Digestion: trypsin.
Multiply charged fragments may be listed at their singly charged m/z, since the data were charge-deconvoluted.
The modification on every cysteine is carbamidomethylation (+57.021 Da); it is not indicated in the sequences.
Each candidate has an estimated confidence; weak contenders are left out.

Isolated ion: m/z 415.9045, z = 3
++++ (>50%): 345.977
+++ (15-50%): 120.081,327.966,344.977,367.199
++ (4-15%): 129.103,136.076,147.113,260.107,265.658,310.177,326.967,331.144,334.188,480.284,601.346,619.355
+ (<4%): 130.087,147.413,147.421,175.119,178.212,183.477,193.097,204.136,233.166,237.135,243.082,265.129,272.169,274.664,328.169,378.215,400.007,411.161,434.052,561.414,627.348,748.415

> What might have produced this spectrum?
PVHLTAFIGYK
Reliability: 0.99

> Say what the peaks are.
120.081 (immonium F); 129.103 (y1-H2O); 130.087 (y1-NH3); 136.076 (immonium Y); 147.113 (y1); 265.658 (b5-H2O^2); 274.664 (b5^2); 310.177 (y2); 334.188 (b3); 367.199 (y3); 480.284 (y4); 601.346 (b6-H2O); 619.355 (b6); 627.348 (y5); 748.415 (b7-H2O)

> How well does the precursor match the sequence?
Error in ppm: -0.1 (calculated m/z 415.9045).